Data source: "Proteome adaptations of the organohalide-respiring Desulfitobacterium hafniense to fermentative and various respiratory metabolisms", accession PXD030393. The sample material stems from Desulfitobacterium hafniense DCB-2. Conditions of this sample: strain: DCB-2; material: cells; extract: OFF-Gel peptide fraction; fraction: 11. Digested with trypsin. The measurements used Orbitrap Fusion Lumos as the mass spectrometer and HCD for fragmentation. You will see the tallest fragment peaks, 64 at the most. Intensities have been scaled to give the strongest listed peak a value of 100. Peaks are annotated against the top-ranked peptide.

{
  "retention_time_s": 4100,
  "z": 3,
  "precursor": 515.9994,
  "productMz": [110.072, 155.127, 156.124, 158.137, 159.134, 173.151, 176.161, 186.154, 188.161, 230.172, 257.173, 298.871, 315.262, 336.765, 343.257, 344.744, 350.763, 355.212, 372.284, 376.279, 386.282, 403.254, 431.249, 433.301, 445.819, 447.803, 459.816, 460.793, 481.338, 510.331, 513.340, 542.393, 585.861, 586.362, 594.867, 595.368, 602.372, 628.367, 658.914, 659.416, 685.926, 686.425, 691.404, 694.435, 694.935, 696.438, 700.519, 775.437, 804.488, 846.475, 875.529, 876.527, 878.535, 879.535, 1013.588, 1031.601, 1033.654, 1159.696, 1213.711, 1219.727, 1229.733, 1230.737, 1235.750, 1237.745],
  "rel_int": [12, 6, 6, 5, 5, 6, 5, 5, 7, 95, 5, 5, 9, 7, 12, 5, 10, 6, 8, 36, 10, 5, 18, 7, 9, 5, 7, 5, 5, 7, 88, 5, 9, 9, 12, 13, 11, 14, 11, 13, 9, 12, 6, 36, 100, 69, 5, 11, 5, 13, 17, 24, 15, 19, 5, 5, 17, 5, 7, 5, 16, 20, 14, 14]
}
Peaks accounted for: 376.279 = y1 +K[TMT6plex] | 513.340 = y2 +H | 257.173 = y2++ | 628.367 = y3 +D | 775.437 = y4 +F | 846.475 = y5 +A | 602.372 = y6++ +K[TMT6plex] | 343.257 = b1 +[TMT6plex]-L | 700.519 = b2 +K[TMT6plex] | 350.763 = b2++ | 386.282 = b3++ +A | 459.816 = b4++ +F | 1033.654 = b5 +D | 585.861 = b6++ +H | 315.262 = a1 | 691.404 = int(K[TMT6plex]AFD) | 110.072 = imm(H) | 230.172 = whole tag | 586.362 = b6++ 13C
Best hit: [TMT6plex]-LK[TMT6plex]AFDHK[TMT6plex]
Confidence in the match: 99%
Close rivals: -
Mods: a TMT 6/10/11-plex tag on the N-terminus, a TMT 6/10/11-plex tag on K2 and a TMT 6/10/11-plex tag on K7 | Share of listed intensity explained: 39% | Taxon: Desulfitobacterium hafniense | Precursor neutral mass: 1544.976 Da | Residues whose order the peaks leave open: none